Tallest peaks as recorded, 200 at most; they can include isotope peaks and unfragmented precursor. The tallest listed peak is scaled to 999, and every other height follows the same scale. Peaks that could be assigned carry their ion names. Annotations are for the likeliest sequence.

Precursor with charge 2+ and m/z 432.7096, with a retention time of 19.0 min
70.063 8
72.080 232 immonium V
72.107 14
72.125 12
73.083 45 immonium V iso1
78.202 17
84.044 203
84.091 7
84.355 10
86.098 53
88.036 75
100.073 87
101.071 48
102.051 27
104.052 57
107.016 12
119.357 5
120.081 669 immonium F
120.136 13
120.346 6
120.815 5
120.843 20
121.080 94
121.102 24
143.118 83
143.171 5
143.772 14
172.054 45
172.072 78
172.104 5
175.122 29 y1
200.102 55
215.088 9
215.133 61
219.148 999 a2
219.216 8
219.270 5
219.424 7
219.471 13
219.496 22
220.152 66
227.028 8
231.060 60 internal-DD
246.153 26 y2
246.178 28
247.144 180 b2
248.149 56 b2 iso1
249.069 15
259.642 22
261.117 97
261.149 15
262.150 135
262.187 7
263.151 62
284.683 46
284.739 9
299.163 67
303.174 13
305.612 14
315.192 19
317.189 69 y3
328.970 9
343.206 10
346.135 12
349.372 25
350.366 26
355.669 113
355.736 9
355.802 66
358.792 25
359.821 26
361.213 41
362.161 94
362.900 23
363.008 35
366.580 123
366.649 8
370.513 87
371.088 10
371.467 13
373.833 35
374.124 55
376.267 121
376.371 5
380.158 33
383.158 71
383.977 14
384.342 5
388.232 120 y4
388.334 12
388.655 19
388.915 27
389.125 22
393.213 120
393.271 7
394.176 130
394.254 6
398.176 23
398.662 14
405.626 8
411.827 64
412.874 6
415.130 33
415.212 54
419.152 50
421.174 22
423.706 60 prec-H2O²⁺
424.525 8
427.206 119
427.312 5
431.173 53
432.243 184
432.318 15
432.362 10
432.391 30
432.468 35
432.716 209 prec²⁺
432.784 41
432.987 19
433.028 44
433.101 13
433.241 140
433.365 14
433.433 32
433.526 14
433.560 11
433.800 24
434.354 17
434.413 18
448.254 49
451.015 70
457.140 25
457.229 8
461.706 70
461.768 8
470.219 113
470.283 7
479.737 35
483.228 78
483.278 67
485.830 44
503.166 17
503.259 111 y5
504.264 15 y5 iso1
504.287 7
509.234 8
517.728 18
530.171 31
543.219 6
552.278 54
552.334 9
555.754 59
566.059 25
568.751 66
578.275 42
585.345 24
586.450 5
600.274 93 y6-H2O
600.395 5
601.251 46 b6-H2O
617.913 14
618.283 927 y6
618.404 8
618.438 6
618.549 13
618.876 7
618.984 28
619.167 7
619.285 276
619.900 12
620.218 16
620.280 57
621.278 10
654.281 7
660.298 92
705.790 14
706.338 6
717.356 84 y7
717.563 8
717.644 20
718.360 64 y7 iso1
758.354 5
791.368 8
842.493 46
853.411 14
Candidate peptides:
#1 FVDDAAAR	very likely
PTMs: none | Formula: C37H57N11O13 | Calculated mass: 863.4137 Da | Error: -10.5 ppm | Matched intensity: 41% | Bond coverage: 7 of 7 | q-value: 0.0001 | Protein match: Universal stress protein (uspA, I3R6M7) | Residues: 64-71 | Residues the ladder does not order: none

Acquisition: The sample under study is from Haloferax mediterranei ATCC 33500. Experimental condition: strain: R-4 (ATCC 33500); material: membrane fraction (detergent micelles); genotype: wild type; treatment: anaerobic with 50 mM nitrate (denitrifying); time: 6 days anaerobic incubation; medium: 20% salt water with 0.5% yeast extract; extract: Triton X-100 solubilised membrane proteins; method: reversed-phase peptide LC, positive ESI QTOF, Auto MS/MS. Digested with trypsin. Ions fragmented via CID.